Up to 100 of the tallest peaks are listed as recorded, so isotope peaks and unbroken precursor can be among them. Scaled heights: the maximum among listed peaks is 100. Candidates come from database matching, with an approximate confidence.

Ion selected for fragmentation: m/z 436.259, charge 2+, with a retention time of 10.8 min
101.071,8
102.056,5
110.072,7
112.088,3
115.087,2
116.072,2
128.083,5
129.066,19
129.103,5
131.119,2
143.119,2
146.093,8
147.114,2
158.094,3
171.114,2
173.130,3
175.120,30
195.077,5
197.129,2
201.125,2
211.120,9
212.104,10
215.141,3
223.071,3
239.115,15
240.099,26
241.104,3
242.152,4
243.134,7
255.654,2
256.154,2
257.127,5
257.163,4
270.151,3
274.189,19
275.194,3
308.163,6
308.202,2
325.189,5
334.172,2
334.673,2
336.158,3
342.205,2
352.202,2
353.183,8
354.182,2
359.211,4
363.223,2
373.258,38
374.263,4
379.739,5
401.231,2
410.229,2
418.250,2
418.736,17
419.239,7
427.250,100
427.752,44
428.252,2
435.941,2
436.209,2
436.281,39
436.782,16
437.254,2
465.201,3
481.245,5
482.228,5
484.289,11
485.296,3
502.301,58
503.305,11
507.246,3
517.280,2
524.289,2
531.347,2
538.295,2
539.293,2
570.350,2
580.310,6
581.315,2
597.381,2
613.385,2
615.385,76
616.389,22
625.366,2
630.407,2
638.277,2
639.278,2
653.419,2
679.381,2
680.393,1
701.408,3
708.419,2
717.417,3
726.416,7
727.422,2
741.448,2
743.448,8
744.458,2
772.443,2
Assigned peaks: 175.12 [y1]; 274.19 [y2]; 373.26 [y3]; 502.30 [y4]; 615.39 [y5]; 743.45 [y6]; 257.13 [b2]; 158.09 [y1-NH3]; 257.16 [y2-NH3]; 484.29 [y4-H2O]; 597.38 [y5-H2O]; 726.42 [y6-NH3]; 363.22 [y6-H2O++]; 239.12 [b2-H2O]; 240.10 [b2-NH3]; 352.20 [b3-H2O]; 353.18 [b3-NH3]; 481.25 [b4-H2O]; 482.23 [b4-NH3]; 580.31 [b5-H2O]; 679.38 [b6-H2O]; 101.07 [a1]; 427.25 [precursor-H2O++]; 215.14 [LE-CO internal]; 242.15 [QL internal]; 243.13 [LE internal]; 342.21 [LEV internal]; 102.06 [E immonium]; 112.09 [R-NH3 immonium]; 241.10 [b2-NH3 isotope]; 275.19 [y2 isotope]; 374.26 [y3 isotope]; 427.75 [precursor-H2O++ isotope]; 428.25 [precursor-H2O++ 2nd isotope]; 485.30 [y4-H2O isotope]; 503.31 [y4 isotope]; 581.32 [b5-H2O isotope]; 616.39 [y5 isotope]; 727.42 [y6-NH3 isotope]; 744.46 [y6 isotope]
Call: QQLEVVR
Est. probability: 0.99
Modified residues: none
Molecular formula: C37H66N12O12
Theoretical neutral mass: 870.4923 Da
Matched intensity: 69%
Backbone bonds with an ion: 6 of 6
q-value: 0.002
Source protein: Uncharacterized protein (DEACI_0346, A0A8S0X0A2)
Residues: 156-162
Precursor neutral mass: 870.503 Da
Order not fixed by the main ion series: none

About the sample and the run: The sample was obtained from Acididesulfobacillus acetoxydans. Sample details: strain: DSM 29876; material: cells; medium: anoxic basal medium with glycerol and yeast extract; time: mid-exponential phase; treatment: nitrate as electron acceptor (20 mM nitrate). Proteins were cut into peptides with trypsin. Instrument and fragmentation method: Orbitrap Exploris 480, HCD.